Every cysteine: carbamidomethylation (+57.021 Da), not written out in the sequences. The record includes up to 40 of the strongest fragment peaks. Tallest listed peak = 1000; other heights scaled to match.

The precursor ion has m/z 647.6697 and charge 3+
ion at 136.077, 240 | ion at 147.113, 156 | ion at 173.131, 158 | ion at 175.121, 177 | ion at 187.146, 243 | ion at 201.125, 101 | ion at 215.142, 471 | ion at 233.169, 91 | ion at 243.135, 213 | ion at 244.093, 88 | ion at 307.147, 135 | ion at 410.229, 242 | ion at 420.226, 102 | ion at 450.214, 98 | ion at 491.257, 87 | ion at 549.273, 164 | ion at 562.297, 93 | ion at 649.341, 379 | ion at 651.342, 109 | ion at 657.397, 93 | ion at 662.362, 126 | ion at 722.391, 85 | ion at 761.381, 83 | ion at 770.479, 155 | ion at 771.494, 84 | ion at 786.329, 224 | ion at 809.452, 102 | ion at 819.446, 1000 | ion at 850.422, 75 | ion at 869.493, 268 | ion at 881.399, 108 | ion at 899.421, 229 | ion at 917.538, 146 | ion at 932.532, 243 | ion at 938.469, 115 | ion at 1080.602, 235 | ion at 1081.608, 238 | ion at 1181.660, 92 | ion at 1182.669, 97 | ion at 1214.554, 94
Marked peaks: 147.11: y1 +K; 307.15: y2 +C; 420.23: y3 +L; 549.27: y4 +E; 662.36: y5 +L; 938.47: y7 +EF; 243.14: b2 +LE; 761.38: b12 2+; 215.14: a2
Putative IDs: {"LENEKLFEEFLELCK": "99%"}
Modified residues: only the fixed ones
Monoisotopic mass: 1939.9601 Da
Explained intensity: 22%
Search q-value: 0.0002
Protein match: Death domain-associated protein 6 (DAXX, Q9UER7)
Location: 61-75
Taxon: Homo sapiens
Neutral mass: 1939.987 Da
Order taken from the database: L1-E2, N3-E8, E9-F10

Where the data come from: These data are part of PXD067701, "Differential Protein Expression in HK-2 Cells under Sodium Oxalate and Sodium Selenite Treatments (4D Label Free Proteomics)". Species of origin: Homo sapiens. Sample conditions: strain: HK-2; material: cells. Digestion protease: trypsin. The mass spectrometer used was Q Exactive, with HCD as the fragmentation method.